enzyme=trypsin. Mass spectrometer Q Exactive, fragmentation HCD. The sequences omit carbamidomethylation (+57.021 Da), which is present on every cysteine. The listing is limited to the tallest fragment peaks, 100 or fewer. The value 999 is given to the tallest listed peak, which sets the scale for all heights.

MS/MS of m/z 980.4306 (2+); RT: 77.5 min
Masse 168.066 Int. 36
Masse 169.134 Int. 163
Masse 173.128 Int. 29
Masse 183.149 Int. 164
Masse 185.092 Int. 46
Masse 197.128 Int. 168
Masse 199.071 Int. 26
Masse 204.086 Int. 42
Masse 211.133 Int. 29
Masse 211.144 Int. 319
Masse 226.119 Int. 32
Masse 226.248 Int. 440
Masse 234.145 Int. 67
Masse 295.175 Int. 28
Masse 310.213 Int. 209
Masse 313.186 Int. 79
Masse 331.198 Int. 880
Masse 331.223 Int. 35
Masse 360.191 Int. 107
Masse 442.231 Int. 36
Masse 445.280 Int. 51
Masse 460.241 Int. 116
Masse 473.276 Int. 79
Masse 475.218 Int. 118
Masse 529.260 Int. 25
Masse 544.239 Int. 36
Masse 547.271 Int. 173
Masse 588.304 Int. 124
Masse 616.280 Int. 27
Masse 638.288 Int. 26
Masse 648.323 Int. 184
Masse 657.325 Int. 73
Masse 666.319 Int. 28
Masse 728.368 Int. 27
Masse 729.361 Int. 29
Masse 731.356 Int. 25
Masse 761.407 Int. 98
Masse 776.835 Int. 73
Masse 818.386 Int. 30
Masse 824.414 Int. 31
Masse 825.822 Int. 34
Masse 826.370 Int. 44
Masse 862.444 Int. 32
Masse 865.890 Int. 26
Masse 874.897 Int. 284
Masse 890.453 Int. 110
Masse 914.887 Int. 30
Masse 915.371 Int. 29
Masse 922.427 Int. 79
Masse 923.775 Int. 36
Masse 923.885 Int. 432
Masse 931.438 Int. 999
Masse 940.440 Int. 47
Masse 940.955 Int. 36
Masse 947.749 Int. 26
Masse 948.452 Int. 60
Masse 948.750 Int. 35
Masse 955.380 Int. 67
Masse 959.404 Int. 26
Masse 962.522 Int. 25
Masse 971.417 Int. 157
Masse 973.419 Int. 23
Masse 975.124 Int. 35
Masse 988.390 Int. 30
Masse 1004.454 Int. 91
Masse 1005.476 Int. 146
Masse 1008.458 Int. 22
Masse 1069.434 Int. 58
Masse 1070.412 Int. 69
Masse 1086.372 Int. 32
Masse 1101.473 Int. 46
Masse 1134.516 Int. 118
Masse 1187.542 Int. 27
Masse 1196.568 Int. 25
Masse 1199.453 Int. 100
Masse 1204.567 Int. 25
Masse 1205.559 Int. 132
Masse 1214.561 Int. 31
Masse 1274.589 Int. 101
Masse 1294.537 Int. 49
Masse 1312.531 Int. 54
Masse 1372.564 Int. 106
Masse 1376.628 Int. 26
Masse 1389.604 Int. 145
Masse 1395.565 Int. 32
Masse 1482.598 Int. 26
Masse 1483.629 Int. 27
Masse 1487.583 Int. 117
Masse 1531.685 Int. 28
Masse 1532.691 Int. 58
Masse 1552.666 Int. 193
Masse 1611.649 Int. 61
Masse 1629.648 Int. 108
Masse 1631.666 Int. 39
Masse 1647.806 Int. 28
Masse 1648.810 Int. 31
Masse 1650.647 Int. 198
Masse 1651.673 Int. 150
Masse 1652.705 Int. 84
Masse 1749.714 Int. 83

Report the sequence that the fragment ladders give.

The neutral mass is 1958.847 Da for the 2+ precursor at m/z 980.4306.

The y ladder begins at 19.018 (water plus a proton) and is read from the C-terminus:
y2 234.145: +215.127 = a gap, perhaps K + S
y3 331.198: +97.053 = P
y4 460.241: +129.043 = E
y5 547.271: +87.030 = S
y6 648.323: +101.052 = T
y7 761.407: +113.084 = L/I
y8 890.453: +129.046 = E
y9 1005.476: +115.023 = D
y10 1134.516: +129.040 = E
y11 1205.559: +71.043 = A
y12 1372.564: +167.005 = S(+79.97)
y13 1487.583: +115.019 = D
y14 1650.647: +163.064 = Y
y15 1749.714: +99.067 = V
Remaining mass between the last y ion and MH+: 210.14 = a gap, perhaps L/I + P

Start at 1.007 (a proton) and follow the b series from the N-terminus:
b2 211.144: +210.137 = a gap, perhaps L/I + P
b3 310.213: +99.069 = V
b4 473.276: +163.063 = Y
b5 588.304: +115.028 = D
b? 955.380: +367.076 = unidentified residues
b? 1070.412: +115.032 = D
b? 1199.453: +129.041 = E
b? 1312.531: +113.078 = L/I
b? 1629.648: +317.117 = a gap, perhaps M + W
The last b ion falls 312.20 short of MH+ minus water, which corresponds to maybe R + R

Sequence with mass gaps: [gap 210.137]VYDS(ph)AEDELTSEP[gap 215.127]. L stands for leucine or isoleucine, which have the same mass.

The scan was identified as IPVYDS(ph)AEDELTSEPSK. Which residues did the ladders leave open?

IP accounts for the 210.137 gap (calc. 210.137).
SK accounts for the 215.127 gap (calc. 215.127).
The peptide's calculated mass is 1958.840 Da.

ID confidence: secure, 99%
Assigned peaks:
234.145  y2 +SK
331.198  y3 +P
460.241  y4 +E
547.271  y5 +S
648.323  y6 +T
761.407  y7 +L
890.453  y8 +E
1005.476  y9 +D
1134.516  y10 +E
1205.559  y11 +A
1372.564  y12 +S(ph)
1487.583  y13 +D
1650.647  y14 +Y
825.822  y14^2
1749.714  y15 +V
923.885  y16^2 +P
211.144  b2 +IP
310.213  b3 +V
473.276  b4 +Y
588.304  b5 +D
955.380  b8 +S(ph)AE
1070.412  b9 +D
1199.453  b10 +E
1312.531  b11 +L
1629.648  b14 +TSE
313.186  y3-18
442.231  y4-18
529.260  y5-18
1187.542  y11-18
1274.589  y12-98
1389.604  y13-98
1552.666  y14-98
776.835  y14-98^2
826.370  y15-98^2
874.897  y16-98^2
914.887  y16-18^2
915.371  y16-17^2
657.325  b6-98
728.368  b7-98
1101.473  b10-98
1214.561  b11-98
1294.537  b11-18
1395.565  b12-18
1482.598  b13-18
1531.685  b14-98
1611.649  b14-18
183.149  a2
445.280  a4
931.438  parent-98^2
971.417  parent-18^2
169.134  internal PV-28
185.092  internal PS
197.128  internal PV
360.191  internal PVY
475.218  internal PVYD